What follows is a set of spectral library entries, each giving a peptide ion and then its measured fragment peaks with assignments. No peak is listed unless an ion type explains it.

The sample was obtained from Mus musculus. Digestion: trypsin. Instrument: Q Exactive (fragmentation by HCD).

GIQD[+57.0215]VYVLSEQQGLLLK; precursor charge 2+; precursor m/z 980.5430
136.075 28 Imm-Y
143.118 81 a2
147.112 36 y1
171.112 58 b2
242.186 19 y2-H2O
260.197 33 y2
284.197 21 GLL internal
299.171 70 b3
373.279 44 y3
400.183 58 QD[+57.0215]V internal
435.188 42 D[+57.0215]VY internal
471.219 95 b4
486.365 18 y4
542.293 26 a5
543.385 45 y5
570.289 24 b5
671.443 35 y6
705.352 19 a6
733.352 19 b6
782.485 21 y7-NH3
799.503 19 y7
928.551 21 y8
1015.578 100 y9
1128.659 99 y10
1227.728 57 y11
1390.793 61 y12
How sure: very likely, 90%